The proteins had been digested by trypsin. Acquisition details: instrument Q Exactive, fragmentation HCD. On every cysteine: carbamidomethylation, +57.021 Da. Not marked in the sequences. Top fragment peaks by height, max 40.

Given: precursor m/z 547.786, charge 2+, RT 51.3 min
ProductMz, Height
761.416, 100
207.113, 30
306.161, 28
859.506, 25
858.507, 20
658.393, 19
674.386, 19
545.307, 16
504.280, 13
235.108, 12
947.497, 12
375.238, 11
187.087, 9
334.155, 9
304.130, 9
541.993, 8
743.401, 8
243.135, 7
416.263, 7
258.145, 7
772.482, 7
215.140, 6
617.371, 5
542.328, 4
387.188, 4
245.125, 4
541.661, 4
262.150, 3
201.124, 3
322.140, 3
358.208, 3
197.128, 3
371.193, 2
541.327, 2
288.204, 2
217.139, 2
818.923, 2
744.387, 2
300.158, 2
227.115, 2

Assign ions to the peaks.
ion	m/z
y2 +SR	262.150
y3 +L	375.238
y4 +E	504.280
y5 +I	617.371
y6 +G	674.386
y7 +S	761.416
y8 +W	947.497
b2 +FW	334.155
y2-NH3	245.125
y3-NH3	358.208
y7-H2O	743.401
y7-NH3	744.387
a2	306.161
internal-LS	201.124
internal-IE-CO	215.140
internal-IE	243.135
internal-SGI	258.145
internal-GIE	300.158
internal-SGIE	387.188

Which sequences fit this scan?
FWSGIELSR (near certain, 99%)
Probably mixed in: AYSLLEQLR/2 at m/z 546.81, with b2 235.108, y2 288.204, b3 322.140, y3 416.263, y4 545.307, y5 658.393, y7 858.507